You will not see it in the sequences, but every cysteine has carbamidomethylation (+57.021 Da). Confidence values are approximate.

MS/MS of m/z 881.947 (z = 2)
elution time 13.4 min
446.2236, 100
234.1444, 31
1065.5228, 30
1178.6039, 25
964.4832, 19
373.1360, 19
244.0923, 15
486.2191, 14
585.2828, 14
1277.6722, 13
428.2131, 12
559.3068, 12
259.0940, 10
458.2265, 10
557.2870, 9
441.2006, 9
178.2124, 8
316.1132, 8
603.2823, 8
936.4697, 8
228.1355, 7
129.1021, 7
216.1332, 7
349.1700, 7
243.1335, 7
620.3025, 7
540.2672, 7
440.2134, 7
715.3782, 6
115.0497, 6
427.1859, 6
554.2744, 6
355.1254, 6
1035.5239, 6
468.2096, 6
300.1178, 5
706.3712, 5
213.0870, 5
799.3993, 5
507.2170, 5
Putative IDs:
1. GGEELVLTGSNFLPDSK, probability 0.99
Modified residues: none | Bond coverage: 12 of 16 | Observed mass: 1761.879 Da | Stretches of unproven order: G9-N11, S16-K17
Ion assignments:
ion	m/z
y2 +SK	234.1444
y3 +D	349.1700
y4 +P	446.2236
y5 +L	559.3068
y6 +F	706.3712
y9 +GSN	964.4832
y10 +T	1065.5228
y11 +L	1178.6039
y12 +V	1277.6722
b2 +GG	115.0497
b3 +E	244.0923
b4 +E	373.1360
b5 +L	486.2191
b6 +V	585.2828
y1-H2O	129.1021
y2-H2O	216.1332
y4-H2O	428.2131
b4-H2O	355.1254
b5-H2O	468.2096
a5	458.2265
int(PD)	213.0870
int(EL)	243.1335
int(EE)	259.0940
int(PDS)	300.1178
int(GEE)	316.1132

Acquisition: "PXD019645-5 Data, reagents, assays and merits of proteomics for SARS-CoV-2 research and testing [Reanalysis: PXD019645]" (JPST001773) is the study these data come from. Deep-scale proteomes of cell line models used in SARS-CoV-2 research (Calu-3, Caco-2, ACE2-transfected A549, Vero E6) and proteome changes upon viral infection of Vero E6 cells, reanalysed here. The sample was digested using trypsin. Instrument of acquisition: Orbitrap Fusion Lumos.